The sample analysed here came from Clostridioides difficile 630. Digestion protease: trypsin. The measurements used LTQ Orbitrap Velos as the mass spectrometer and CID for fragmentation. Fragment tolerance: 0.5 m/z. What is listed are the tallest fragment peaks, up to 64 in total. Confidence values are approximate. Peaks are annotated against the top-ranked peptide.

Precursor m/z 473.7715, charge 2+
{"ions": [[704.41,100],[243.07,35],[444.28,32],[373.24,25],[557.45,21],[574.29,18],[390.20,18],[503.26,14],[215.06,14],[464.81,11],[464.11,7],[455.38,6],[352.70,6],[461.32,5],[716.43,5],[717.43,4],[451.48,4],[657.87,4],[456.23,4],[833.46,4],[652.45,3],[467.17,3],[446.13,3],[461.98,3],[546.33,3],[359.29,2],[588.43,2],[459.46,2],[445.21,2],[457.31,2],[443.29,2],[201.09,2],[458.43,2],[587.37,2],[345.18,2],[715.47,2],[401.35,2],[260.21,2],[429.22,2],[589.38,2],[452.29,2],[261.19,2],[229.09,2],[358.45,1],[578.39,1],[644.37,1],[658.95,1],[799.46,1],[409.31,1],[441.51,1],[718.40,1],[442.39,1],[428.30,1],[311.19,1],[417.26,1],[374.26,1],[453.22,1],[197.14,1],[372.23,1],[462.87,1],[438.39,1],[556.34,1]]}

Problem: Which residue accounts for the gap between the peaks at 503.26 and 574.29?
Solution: The gap amounts to 71.03; the matching residue is alanine (A) at residue mass 71.04.

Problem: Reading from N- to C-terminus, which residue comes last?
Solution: The residue is arginine (R).

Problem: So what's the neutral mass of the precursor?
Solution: M = (m/z − 1.00728) × 2 = 945.528 Da.

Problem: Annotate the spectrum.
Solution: y3 373.24, y4 444.28, y5 557.45, y6 704.41, y6++ 352.70, y7 833.46, b2 243.07, b3 390.20, b4 503.26, b5 574.29, a2 215.06, a5 546.33, p-H2O++ 464.81, y3 isotope 374.26, y4 isotope 445.21

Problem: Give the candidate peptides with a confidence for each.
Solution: IEFLAPTR (confidence 99%)

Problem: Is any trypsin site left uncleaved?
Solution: The peptide contains none.

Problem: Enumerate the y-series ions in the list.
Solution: y3, y4, y5, y6 and y7.

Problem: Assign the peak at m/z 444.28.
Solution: The ion observed at m/z 444.28 is y4. It represents the last 4 residues (APTR), charge 1+.

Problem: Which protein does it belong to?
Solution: Large ribosomal subunit assembly factor BipA (bipA, Q185Q6), residues 440 to 447.